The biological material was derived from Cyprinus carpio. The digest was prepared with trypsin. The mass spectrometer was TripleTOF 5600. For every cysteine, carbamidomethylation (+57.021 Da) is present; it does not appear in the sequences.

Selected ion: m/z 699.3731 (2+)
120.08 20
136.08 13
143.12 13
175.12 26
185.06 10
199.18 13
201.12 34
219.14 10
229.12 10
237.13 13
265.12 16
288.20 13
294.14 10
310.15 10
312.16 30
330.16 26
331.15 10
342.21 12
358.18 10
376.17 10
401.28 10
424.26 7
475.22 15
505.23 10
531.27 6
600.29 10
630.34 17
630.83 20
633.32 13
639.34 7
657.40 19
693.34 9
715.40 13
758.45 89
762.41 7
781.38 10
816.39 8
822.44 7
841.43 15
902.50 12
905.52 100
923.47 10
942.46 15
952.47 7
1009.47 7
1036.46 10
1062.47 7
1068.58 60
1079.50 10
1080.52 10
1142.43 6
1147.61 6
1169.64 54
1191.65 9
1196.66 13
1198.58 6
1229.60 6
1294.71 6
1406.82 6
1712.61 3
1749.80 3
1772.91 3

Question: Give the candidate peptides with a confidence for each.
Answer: DITYFTQQLLR (prob. 0.99)

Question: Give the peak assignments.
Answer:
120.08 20 ?
136.08 13 imm(Y)
143.12 13 ?
175.12 26 y1
185.06 10 ?
199.18 13 ?
201.12 34 a2
219.14 10 ?
229.12 10 ?
237.13 13 ?
265.12 16 ?
288.20 13 ?
294.14 10 ?
310.15 10 ?
312.16 30 b3-H2O
330.16 26 b3
331.15 10 ?
342.21 12 ?
358.18 10 ?
376.17 10 ?
401.28 10 ?
424.26 7 ?
475.22 15 b4-H2O
505.23 10 ?
531.27 6 ?
600.29 10 ?
630.34 17 ?
630.83 20 ?
633.32 13 ?
639.34 7 ?
657.40 19 y5
693.34 9 ?
715.40 13 ?
758.45 89 y6
762.41 7 ?
781.38 10 ?
816.39 8 ?
822.44 7 ?
841.43 15 ?
902.50 12 ?
905.52 100 y7
923.47 10 ?
942.46 15 ?
952.47 7 ?
1009.47 7 ?
1036.46 10 ?
1062.47 7 ?
1068.58 60 y8
1079.50 10 ?
1080.52 10 ?
1142.43 6 ?
1147.61 6 ?
1169.64 54 y9
1191.65 9 ?
1196.66 13 ?
1198.58 6 ?
1229.60 6 ?
1294.71 6 ?
1406.82 6 ?
1712.61 3 ?
1749.80 3 ?
1772.91 3 ?

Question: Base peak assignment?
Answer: The peak at m/z 905.52 comes from y7, that is, the last 7 residues (FTQQLLR), charge 1+.